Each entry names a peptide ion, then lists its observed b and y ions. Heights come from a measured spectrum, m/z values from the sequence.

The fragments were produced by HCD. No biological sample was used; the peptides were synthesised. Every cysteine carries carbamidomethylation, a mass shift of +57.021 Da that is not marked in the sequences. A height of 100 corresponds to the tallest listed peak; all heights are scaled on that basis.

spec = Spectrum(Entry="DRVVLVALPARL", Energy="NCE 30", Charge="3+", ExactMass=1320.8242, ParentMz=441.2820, mz_array=np.array([228.6501,285.1921,341.7159,359.2401,371.2037,377.2345,456.2929,470.2722,569.3770,583.3562,640.4141,682.4246,739.4825,753.4617,866.5458]), intensity_array=np.array([20.00,2.00,2.00,6.00,2.00,1.00,100.00,11.00,12.00,36.01,21.00,28.00,3.00,43.99,3.00]), annotation=["y4++","y5++","b6++","y3","b3","b7++","y4","b4","y5","b5","y6","b6","y7","b7","b8"])

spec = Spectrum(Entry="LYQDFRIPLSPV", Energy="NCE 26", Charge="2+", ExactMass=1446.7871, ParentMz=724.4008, mz_array=np.array([215.1390,277.1547,302.1711,405.2133,512.3079,517.2769,520.2402,573.8190,586.3271,617.3350,625.3920,665.8613,667.8588,781.4930,823.4097,928.5615,936.4938,1033.5465,1043.5884,1146.6306,1171.6470,1233.6626,1334.7103]), intensity_array=np.array([100.00,7.00,25.00,3.00,18.01,2.00,2.00,2.00,3.00,6.00,4.00,2.00,1.00,5.00,10.00,7.00,29.00,2.00,14.00,27.00,18.99,79.00,1.00]), annotation=["y2","b2","y3","b3","y5","b8++","b4","b9++","y10++","b10++","y6","b11++","y11++","y7","b6","y8","b7","b8","y9","b9","y10","b10","y11"])

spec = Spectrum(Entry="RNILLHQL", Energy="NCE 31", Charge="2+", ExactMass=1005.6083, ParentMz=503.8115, mz_array=np.array([132.1019,249.1634,260.1605,271.1513,374.2348,384.2354,397.2194,438.2641,497.3195,510.3035,610.4035,747.4624,850.5145]), intensity_array=np.array([5.00,2.00,14.00,2.00,42.99,4.00,14.00,39.99,17.00,3.00,100.00,79.00,3.00]), annotation=["y1","b4++","y2","b2","b6++","b3","y3","b7++","b4","y4","b5","b6","y7"])

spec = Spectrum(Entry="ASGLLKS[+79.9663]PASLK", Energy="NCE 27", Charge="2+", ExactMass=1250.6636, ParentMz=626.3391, mz_array=np.array([147.1128,159.0764,216.0979,260.1969,329.1819,347.2289,405.7097,442.2660,462.2517,515.3188,518.7938,547.3045,553.2863,570.3610,590.8205,682.3171,737.3593,810.4121,905.4492,923.4962,992.4813,1036.5802,1093.6017,1105.5653]), intensity_array=np.array([38.99,5.00,7.00,25.00,37.01,30.00,3.00,32.01,17.00,100.00,12.00,54.00,2.00,12.00,39.99,28.00,16.00,52.98,13.00,50.98,7.00,3.00,8.00,8.00]), annotation=["y1","b2","b3","y2","b4","y3","y7++","b5","y8++","y5","y9++","y10++","b11++","b6","y11++","y6","b7","y7","b9","y8","b10","y9","y10","b11"])

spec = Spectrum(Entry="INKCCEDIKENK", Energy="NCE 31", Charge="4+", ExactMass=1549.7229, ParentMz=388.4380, mz_array=np.array([147.1128,178.6183,259.6503,261.1557,316.1923,356.2292,373.7058,390.1983,438.2271,441.8726,518.2933,598.2578,631.3774,662.3052,746.4043,875.4469,1035.4775]), intensity_array=np.array([18.01,5.00,7.00,37.99,100.00,5.00,10.00,37.99,4.00,15.00,54.98,50.00,18.99,9.00,18.99,18.99,9.00]), annotation=["y1","b3++","y4++","y2","y5++","b3","y6++","y3","y7++","y10+++","y4","y9++","y5","y10++","y6","y7","y8"])

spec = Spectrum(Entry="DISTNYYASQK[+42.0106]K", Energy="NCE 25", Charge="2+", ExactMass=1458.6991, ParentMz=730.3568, mz_array=np.array([147.1128,229.1183,316.1503,317.2183,417.1980,445.2769,522.2615,531.2409,532.3090,572.7853,603.3461,616.3013,694.3043,766.4094,857.3676,928.4047,929.4727,1015.4367,1043.5156,1144.5634,1231.5953,1313.6008]), intensity_array=np.array([11.00,47.00,17.00,17.00,3.00,11.00,8.00,6.00,50.00,8.00,62.01,37.99,21.00,100.00,7.00,4.00,54.98,1.00,54.98,32.01,77.98,3.00]), annotation=["y1","b2","b3","y2","b4","y3","y8++","b5","y4","y9++","y5","y10++","b6","y6","b7","b8","y7","b9","y8","y9","y10","b11"])

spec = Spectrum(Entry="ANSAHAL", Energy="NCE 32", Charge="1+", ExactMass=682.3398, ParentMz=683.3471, mz_array=np.array([186.0873,273.1194,340.1979,344.1565,411.2350,481.2154,498.2671,552.2525]), intensity_array=np.array([8.00,17.00,100.00,8.00,11.00,96.00,12.00,70.02]), annotation=["b2","b3","y3","b4","y4","b5","y5","b6"])